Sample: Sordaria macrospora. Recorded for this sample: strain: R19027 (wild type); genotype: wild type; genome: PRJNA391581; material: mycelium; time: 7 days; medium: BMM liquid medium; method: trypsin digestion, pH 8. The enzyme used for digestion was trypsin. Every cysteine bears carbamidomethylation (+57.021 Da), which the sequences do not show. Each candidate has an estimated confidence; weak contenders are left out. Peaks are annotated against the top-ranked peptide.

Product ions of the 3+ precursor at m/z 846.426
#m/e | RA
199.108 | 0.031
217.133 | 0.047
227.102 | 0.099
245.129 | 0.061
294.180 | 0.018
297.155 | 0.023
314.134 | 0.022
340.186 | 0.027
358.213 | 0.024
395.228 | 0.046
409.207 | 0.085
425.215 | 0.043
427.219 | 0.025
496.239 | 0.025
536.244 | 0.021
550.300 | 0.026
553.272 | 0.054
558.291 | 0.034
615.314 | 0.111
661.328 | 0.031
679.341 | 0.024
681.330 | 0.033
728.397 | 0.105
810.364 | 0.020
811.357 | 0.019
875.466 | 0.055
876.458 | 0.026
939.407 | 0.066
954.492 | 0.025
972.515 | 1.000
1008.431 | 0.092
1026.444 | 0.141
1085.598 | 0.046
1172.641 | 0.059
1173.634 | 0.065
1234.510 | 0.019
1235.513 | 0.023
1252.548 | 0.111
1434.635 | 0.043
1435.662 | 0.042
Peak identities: internal PE-CO at 199.11 | internal PF-CO at 217.13 | internal PE at 227.10 | internal PF at 245.13 | y2 at 294.18 | internal PAQ at 297.16 | internal ESP at 314.13 | internal PEL at 340.19 | internal LPF at 358.21 | y3 at 395.23 | b6 at 425.22 | internal SPEL at 427.22 | b7-NH3 at 536.24 | b7 at 553.27 | y4 at 558.29 | y5 at 615.31 | internal PFIGYT at 679.34 | b8 at 681.33 | y6 at 728.40 | b9 at 810.36 | y7 at 875.47 | b10 at 939.41 | y8 at 972.52 | b11-H2O at 1008.43 | b11 at 1026.44 | y9 at 1085.60 | y10 at 1172.64 | b13-NH3 at 1235.51 | b13 at 1252.55 | b15-H2O at 1434.64
Possible identities:
  GAAGPAQQEESPELSLPFIGYTFK [almost certain]
Chemical formula: C116H173N27O37
Cleavages seen: 16 of 23
Protein's organism: Sordaria macrospora
Neutral mass: 2536.256 Da
Residues the ladder does not order: G1-A6, P12-E13, F23-K24